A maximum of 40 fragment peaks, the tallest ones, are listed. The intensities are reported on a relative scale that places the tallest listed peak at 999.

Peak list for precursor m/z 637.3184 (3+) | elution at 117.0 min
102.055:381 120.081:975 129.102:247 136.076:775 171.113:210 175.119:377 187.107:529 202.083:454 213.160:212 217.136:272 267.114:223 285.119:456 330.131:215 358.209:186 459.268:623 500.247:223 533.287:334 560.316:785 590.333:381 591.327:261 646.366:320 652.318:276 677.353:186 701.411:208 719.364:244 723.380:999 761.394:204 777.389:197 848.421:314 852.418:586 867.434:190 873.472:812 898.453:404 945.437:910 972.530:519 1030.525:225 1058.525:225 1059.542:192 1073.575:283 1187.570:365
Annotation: 175.119 y1 +R; 459.268 y4 +GIN; 560.316 y5 +T; 723.380 y6 +Y; 852.418 y7 +E; 848.421 y14^2; 500.247 b4; 945.437 b8; 1058.525 b9 +L; 1187.570 b10 +E; 187.107 a2; 1030.525 a9; 171.113 int. GI; 202.083 int. SN; 102.055 immonium E; 120.081 immonium F; 136.076 immonium Y
Proposed sequence: DVERPFSNLEYTGINR
P(correct): 99%
Lower-ranked matches: nothing close
Modified residues: none; Chemical formula: C83H128N24O28; Intensity explained: 57%; Backbone bonds with an ion: 8 of 15; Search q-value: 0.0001; Precursor neutral mass: 1908.933 Da; Order not shown by the fragments: D1-V2, E3-R4, P5-N8, G13-N15

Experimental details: The digesting enzyme was trypsin. Acquisition was done on Q Exactive.